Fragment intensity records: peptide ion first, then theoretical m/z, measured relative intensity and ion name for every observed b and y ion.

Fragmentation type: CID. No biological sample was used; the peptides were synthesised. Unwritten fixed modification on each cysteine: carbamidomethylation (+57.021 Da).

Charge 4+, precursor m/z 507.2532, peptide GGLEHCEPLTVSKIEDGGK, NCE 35
-----
MZ = 147.113 | height = 1 | annotation = y1
MZ = 204.134 | height = 1 | annotation = y2
MZ = 228.134 | height = 6 | annotation = b3
MZ = 247.622 | height = 1 | annotation = b5^2
MZ = 253.116 | height = 1 | annotation = y5^2
MZ = 261.156 | height = 11 | annotation = y3
MZ = 278.484 | height = 1 | annotation = y8^3
MZ = 309.658 | height = 2 | annotation = y6^2
MZ = 311.506 | height = 2 | annotation = y9^3
MZ = 327.637 | height = 2 | annotation = b6^2
MZ = 345.189 | height = 8 | annotation = y10^3
MZ = 357.177 | height = 2 | annotation = b4
MZ = 373.706 | height = 2 | annotation = y7^2
MZ = 376.183 | height = 4 | annotation = y4
MZ = 392.158 | height = 37 | annotation = b7^2
MZ = 415.235 | height = 97 | annotation = y12^3
MZ = 417.222 | height = 17 | annotation = y8^2
MZ = 440.685 | height = 24 | annotation = b8^2
MZ = 466.756 | height = 42 | annotation = y9^2
MZ = 470.234 | height = 2 | annotation = b13^3
MZ = 494.236 | height = 12 | annotation = b5
MZ = 497.227 | height = 66 | annotation = b9^2
MZ = 511.592 | height = 1 | annotation = y14^3
MZ = 517.280 | height = 88 | annotation = y10^2
MZ = 547.750 | height = 20 | annotation = b10^2
MZ = 557.279 | height = 20 | annotation = y15^3
MZ = 573.822 | height = 21 | annotation = y11^2
MZ = 589.286 | height = 13 | annotation = b16^3
MZ = 597.285 | height = 3 | annotation = b11^2
MZ = 608.293 | height = 1 | annotation = b17^3
MZ = 618.309 | height = 7 | annotation = y6
MZ = 622.348 | height = 100 | annotation = y12^2
MZ = 627.300 | height = 4 | annotation = b18^3
MZ = 640.801 | height = 2 | annotation = b12^2
MZ = 654.266 | height = 4 | annotation = b6
MZ = 686.870 | height = 1 | annotation = y13^2
MZ = 704.848 | height = 2 | annotation = b13^2
MZ = 746.404 | height = 2 | annotation = y7
MZ = 761.390 | height = 1 | annotation = b14^2
MZ = 766.885 | height = 2 | annotation = y14^2
MZ = 783.309 | height = 25 | annotation = b7
MZ = 825.911 | height = 1 | annotation = b15^2
MZ = 833.436 | height = 7 | annotation = y8
MZ = 835.414 | height = 1 | annotation = y15^2
MZ = 880.362 | height = 1 | annotation = b8
MZ = 883.425 | height = 1 | annotation = b16^2
MZ = 932.505 | height = 1 | annotation = y9
MZ = 984.988 | height = 1 | annotation = y18^2
MZ = 993.446 | height = 2 | annotation = b9
MZ = 1033.552 | height = 1 | annotation = y10
MZ = 1094.494 | height = 1 | annotation = b10
MZ = 1193.562 | height = 1 | annotation = b11
MZ = 1280.594 | height = 1 | annotation = b12
-----

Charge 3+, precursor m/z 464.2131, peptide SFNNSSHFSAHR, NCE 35
-----
MZ = 156.593 | height = 1 | annotation = y2^2
MZ = 175.119 | height = 1 | annotation = y1
MZ = 235.108 | height = 9 | annotation = b2
MZ = 309.161 | height = 1 | annotation = y5^2
MZ = 312.178 | height = 1 | annotation = y2
MZ = 349.151 | height = 1 | annotation = b3
MZ = 377.691 | height = 2 | annotation = y6^2
MZ = 383.215 | height = 1 | annotation = y3
MZ = 387.662 | height = 1 | annotation = b7^2
MZ = 421.207 | height = 3 | annotation = y7^2
MZ = 470.247 | height = 1 | annotation = y4
MZ = 504.712 | height = 1 | annotation = b9^2
MZ = 521.744 | height = 7 | annotation = y9^2
MZ = 540.231 | height = 1 | annotation = b10^2
MZ = 550.226 | height = 1 | annotation = b5
MZ = 578.766 | height = 100 | annotation = y10^2
MZ = 608.760 | height = 1 | annotation = b11^2
MZ = 617.315 | height = 2 | annotation = y5
MZ = 637.258 | height = 1 | annotation = b6
MZ = 652.300 | height = 2 | annotation = y11^2
MZ = 754.374 | height = 1 | annotation = y6
MZ = 774.317 | height = 1 | annotation = b7
MZ = 841.406 | height = 1 | annotation = y7
MZ = 921.385 | height = 1 | annotation = b8
MZ = 928.438 | height = 1 | annotation = y8
MZ = 1079.454 | height = 1 | annotation = b10
-----

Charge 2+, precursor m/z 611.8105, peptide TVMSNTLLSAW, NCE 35
-----
MZ = 201.123 | height = 6 | annotation = b2
MZ = 205.097 | height = 58 | annotation = y1
MZ = 276.134 | height = 14 | annotation = y2
MZ = 332.164 | height = 4 | annotation = b3
MZ = 363.166 | height = 15 | annotation = y3
MZ = 419.196 | height = 8 | annotation = b4
MZ = 476.250 | height = 45 | annotation = y4
MZ = 533.239 | height = 15 | annotation = b5
MZ = 589.334 | height = 100 | annotation = y5
MZ = 634.286 | height = 18 | annotation = b6
MZ = 690.382 | height = 8 | annotation = y6
MZ = 747.371 | height = 17 | annotation = b7
MZ = 804.425 | height = 3 | annotation = y7
MZ = 860.455 | height = 27 | annotation = b8
MZ = 891.457 | height = 8 | annotation = y8
MZ = 947.487 | height = 13 | annotation = b9
MZ = 1018.524 | height = 49 | annotation = b10
MZ = 1022.498 | height = 4 | annotation = y9
-----

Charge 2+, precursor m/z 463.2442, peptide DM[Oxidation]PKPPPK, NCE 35
-----
MZ = 147.113 | height = 1 | annotation = y1
MZ = 219.639 | height = 1 | annotation = y4^2
MZ = 244.166 | height = 4 | annotation = y2
MZ = 263.070 | height = 24 | annotation = b2
MZ = 293.139 | height = 1 | annotation = b5^2
MZ = 332.213 | height = 9 | annotation = y6^2
MZ = 341.665 | height = 16 | annotation = b6^2
MZ = 360.122 | height = 1 | annotation = b3
MZ = 390.191 | height = 7 | annotation = b7^2
MZ = 405.731 | height = 39 | annotation = y7^2
MZ = 438.271 | height = 24 | annotation = y4
MZ = 488.217 | height = 2 | annotation = b4
MZ = 566.366 | height = 2 | annotation = y5
MZ = 585.270 | height = 3 | annotation = b5
MZ = 663.419 | height = 100 | annotation = y6
MZ = 682.323 | height = 3 | annotation = b6
MZ = 779.376 | height = 1 | annotation = b7
MZ = 810.454 | height = 1 | annotation = y7
-----

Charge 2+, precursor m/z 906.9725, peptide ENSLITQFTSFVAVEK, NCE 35
-----
MZ = 276.155 | height = 4 | annotation = y2
MZ = 331.125 | height = 2 | annotation = b3
MZ = 375.224 | height = 5 | annotation = y3
MZ = 440.742 | height = 1 | annotation = y8^2
MZ = 444.209 | height = 5 | annotation = b4
MZ = 446.261 | height = 14 | annotation = y4
MZ = 514.277 | height = 1 | annotation = y9^2
MZ = 545.329 | height = 8 | annotation = y5
MZ = 557.293 | height = 9 | annotation = b5
MZ = 578.306 | height = 1 | annotation = y10^2
MZ = 658.341 | height = 3 | annotation = b6
MZ = 685.372 | height = 2 | annotation = y12^2
MZ = 692.398 | height = 8 | annotation = y6
MZ = 741.914 | height = 1 | annotation = y13^2
MZ = 779.430 | height = 19 | annotation = y7
MZ = 785.430 | height = 4 | annotation = y14^2
MZ = 786.399 | height = 6 | annotation = b7
MZ = 842.451 | height = 1 | annotation = y15^2
MZ = 880.477 | height = 26 | annotation = y8
MZ = 933.468 | height = 6 | annotation = b8
MZ = 1027.546 | height = 40 | annotation = y9
MZ = 1034.515 | height = 5 | annotation = b9
MZ = 1121.547 | height = 2 | annotation = b10
MZ = 1155.604 | height = 24 | annotation = y10
MZ = 1256.652 | height = 100 | annotation = y11
MZ = 1268.616 | height = 3 | annotation = b11
MZ = 1367.684 | height = 9 | annotation = b12
MZ = 1369.736 | height = 24 | annotation = y12
MZ = 1438.721 | height = 5 | annotation = b13
MZ = 1482.820 | height = 2 | annotation = y13
MZ = 1537.790 | height = 10 | annotation = b14
MZ = 1569.852 | height = 6 | annotation = y14
MZ = 1666.832 | height = 2 | annotation = b15
-----

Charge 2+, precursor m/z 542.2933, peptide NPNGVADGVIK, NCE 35
-----
MZ = 212.103 | height = 8 | annotation = b2
MZ = 260.197 | height = 6 | annotation = y2
MZ = 266.160 | height = 1 | annotation = y5^2
MZ = 326.146 | height = 3 | annotation = b3
MZ = 351.213 | height = 1 | annotation = y7^2
MZ = 359.265 | height = 1 | annotation = y3
MZ = 379.724 | height = 1 | annotation = y8^2
MZ = 383.167 | height = 3 | annotation = b4
MZ = 416.287 | height = 13 | annotation = y4
MZ = 482.236 | height = 10 | annotation = b5
MZ = 485.272 | height = 100 | annotation = y10^2
MZ = 531.314 | height = 10 | annotation = y5
MZ = 553.273 | height = 2 | annotation = b6
MZ = 602.351 | height = 60 | annotation = y6
MZ = 668.300 | height = 6 | annotation = b7
MZ = 701.419 | height = 13 | annotation = y7
MZ = 725.321 | height = 1 | annotation = b8
MZ = 758.441 | height = 58 | annotation = y8
MZ = 824.390 | height = 4 | annotation = b9
MZ = 872.484 | height = 18 | annotation = y9
MZ = 937.474 | height = 4 | annotation = b10
MZ = 969.536 | height = 1 | annotation = y10
-----

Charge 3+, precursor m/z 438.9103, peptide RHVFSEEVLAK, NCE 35
-----
MZ = 147.113 | height = 7 | annotation = y1
MZ = 166.121 | height = 1 | annotation = y3^2
MZ = 197.121 | height = 11 | annotation = b3^2
MZ = 215.655 | height = 1 | annotation = y4^2
MZ = 218.150 | height = 10 | annotation = y2
MZ = 270.656 | height = 41 | annotation = b4^2
MZ = 294.167 | height = 44 | annotation = b2
MZ = 314.172 | height = 21 | annotation = b5^2
MZ = 331.234 | height = 16 | annotation = y3
MZ = 344.697 | height = 2 | annotation = y6^2
MZ = 378.693 | height = 26 | annotation = b6^2
MZ = 388.213 | height = 13 | annotation = y7^2
MZ = 393.236 | height = 100 | annotation = b3
MZ = 430.302 | height = 44 | annotation = y4
MZ = 443.214 | height = 4 | annotation = b7^2
MZ = 461.748 | height = 23 | annotation = y8^2
MZ = 492.749 | height = 15 | annotation = b8^2
MZ = 511.282 | height = 8 | annotation = y9^2
MZ = 540.304 | height = 25 | annotation = b4
MZ = 549.291 | height = 7 | annotation = b9^2
MZ = 559.345 | height = 32 | annotation = y5
MZ = 584.809 | height = 9 | annotation = b10^2
MZ = 627.336 | height = 8 | annotation = b5
MZ = 688.388 | height = 28 | annotation = y6
MZ = 756.379 | height = 4 | annotation = b6
MZ = 775.420 | height = 98 | annotation = y7
MZ = 885.421 | height = 5 | annotation = b7
MZ = 922.488 | height = 15 | annotation = y8
MZ = 984.490 | height = 4 | annotation = b8
MZ = 1021.556 | height = 1 | annotation = y9
-----

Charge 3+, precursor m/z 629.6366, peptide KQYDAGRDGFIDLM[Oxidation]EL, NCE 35
-----
MZ = 257.161 | height = 1 | annotation = b2
MZ = 261.145 | height = 5 | annotation = y2
MZ = 268.129 | height = 1 | annotation = b4^2
MZ = 332.158 | height = 1 | annotation = b6^2
MZ = 408.180 | height = 5 | annotation = y3
MZ = 410.209 | height = 1 | annotation = b7^2
MZ = 420.224 | height = 1 | annotation = b3
MZ = 467.723 | height = 2 | annotation = b8^2
MZ = 496.233 | height = 1 | annotation = b9^2
MZ = 521.264 | height = 3 | annotation = y4
MZ = 535.251 | height = 3 | annotation = b4
MZ = 569.767 | height = 6 | annotation = b10^2
MZ = 606.288 | height = 2 | annotation = b5
MZ = 636.291 | height = 1 | annotation = y5
MZ = 641.311 | height = 1 | annotation = y11^2
MZ = 663.310 | height = 1 | annotation = b6
MZ = 676.829 | height = 1 | annotation = y12^2
MZ = 683.823 | height = 19 | annotation = b12^2
MZ = 734.343 | height = 1 | annotation = y13^2
MZ = 740.365 | height = 37 | annotation = b13^2
MZ = 749.375 | height = 2 | annotation = y6
MZ = 813.883 | height = 95 | annotation = b14^2
MZ = 819.411 | height = 1 | annotation = b7
MZ = 878.404 | height = 100 | annotation = b15^2
MZ = 896.443 | height = 1 | annotation = y7
MZ = 934.438 | height = 1 | annotation = b8
MZ = 953.465 | height = 1 | annotation = y8
MZ = 991.459 | height = 1 | annotation = b9
MZ = 1068.492 | height = 1 | annotation = y9
MZ = 1138.528 | height = 1 | annotation = b10
MZ = 1224.593 | height = 1 | annotation = y10
MZ = 1251.612 | height = 1 | annotation = b11
MZ = 1352.651 | height = 1 | annotation = y12
MZ = 1366.639 | height = 1 | annotation = b12
MZ = 1479.723 | height = 1 | annotation = b13
-----

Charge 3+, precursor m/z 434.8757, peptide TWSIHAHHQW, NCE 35
-----
MZ = 205.097 | height = 2 | annotation = y1
MZ = 288.134 | height = 22 | annotation = b2
MZ = 304.140 | height = 1 | annotation = y4^2
MZ = 313.158 | height = 13 | annotation = b5^2
MZ = 333.156 | height = 4 | annotation = y2
MZ = 339.659 | height = 2 | annotation = y5^2
MZ = 348.677 | height = 1 | annotation = b6^2
MZ = 375.166 | height = 1 | annotation = b3
MZ = 408.188 | height = 6 | annotation = y6^2
MZ = 417.206 | height = 2 | annotation = b7^2
MZ = 464.730 | height = 2 | annotation = y7^2
MZ = 470.215 | height = 2 | annotation = y3
MZ = 485.736 | height = 5 | annotation = b8^2
MZ = 488.250 | height = 1 | annotation = b4
MZ = 508.246 | height = 100 | annotation = y8^2
MZ = 549.765 | height = 11 | annotation = b9^2
MZ = 601.286 | height = 16 | annotation = y9^2
MZ = 607.274 | height = 2 | annotation = y4
MZ = 625.309 | height = 2 | annotation = b5
MZ = 678.311 | height = 1 | annotation = y5
MZ = 696.346 | height = 1 | annotation = b6
MZ = 815.370 | height = 1 | annotation = y6
MZ = 833.405 | height = 1 | annotation = b7
MZ = 928.454 | height = 1 | annotation = y7
MZ = 970.464 | height = 1 | annotation = b8
MZ = 1015.486 | height = 1 | annotation = y8
-----

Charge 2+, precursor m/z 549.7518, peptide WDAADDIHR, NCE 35
-----
MZ = 175.119 | height = 7 | annotation = y1
MZ = 270.648 | height = 1 | annotation = y4^2
MZ = 302.114 | height = 36 | annotation = b2
MZ = 312.178 | height = 15 | annotation = y2
MZ = 328.162 | height = 7 | annotation = y5^2
MZ = 363.680 | height = 2 | annotation = y6^2
MZ = 373.151 | height = 28 | annotation = b3
MZ = 399.199 | height = 65 | annotation = y7^2
MZ = 425.262 | height = 18 | annotation = y3
MZ = 444.188 | height = 10 | annotation = b4
MZ = 456.712 | height = 14 | annotation = y8^2
MZ = 462.696 | height = 1 | annotation = b8^2
MZ = 540.289 | height = 50 | annotation = y4
MZ = 559.215 | height = 4 | annotation = b5
MZ = 655.316 | height = 47 | annotation = y5
MZ = 674.242 | height = 7 | annotation = b6
MZ = 726.353 | height = 49 | annotation = y6
MZ = 787.326 | height = 3 | annotation = b7
MZ = 797.390 | height = 100 | annotation = y7
MZ = 912.417 | height = 18 | annotation = y8
MZ = 924.385 | height = 14 | annotation = b8
-----